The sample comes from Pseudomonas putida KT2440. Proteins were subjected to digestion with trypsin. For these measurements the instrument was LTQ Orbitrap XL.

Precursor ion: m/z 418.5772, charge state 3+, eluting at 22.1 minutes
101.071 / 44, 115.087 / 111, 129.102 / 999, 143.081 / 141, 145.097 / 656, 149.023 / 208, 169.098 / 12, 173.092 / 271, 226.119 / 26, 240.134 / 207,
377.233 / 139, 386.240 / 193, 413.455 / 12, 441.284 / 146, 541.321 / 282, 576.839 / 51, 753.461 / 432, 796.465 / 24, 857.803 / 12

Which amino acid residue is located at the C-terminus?
K = lysine.

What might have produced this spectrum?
{"TAAEKPAAKPAAK": 0.99}

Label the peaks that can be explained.
int(AA-CO) 115.087, y(1)-H2O 129.102, int(AA) 143.081, y(3) 2+ 145.097, int(PA) 169.098, b(2) 173.092, b(3)-H2O 226.119, int(PAA) 240.134, y(8) 2+ 377.233, y(4) 386.240, y(9) 2+ 441.284, y(11) 2+ 541.321, y(12) 2+ 576.839, y(8) 753.461

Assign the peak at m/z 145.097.
Identity of m/z 145.097: y(3) 2+ - the last 3 residues (AAK), charge 2+.

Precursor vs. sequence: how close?
Against the calculated m/z of 418.5786, the error is -3.3 ppm.

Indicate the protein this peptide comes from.
Polyhydroxyalkanoate granule-associated protein GA2 (PP_5007, Q88D21), residues 187 to 199.

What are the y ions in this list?
y3, y4, y8, y9, y11 and y12.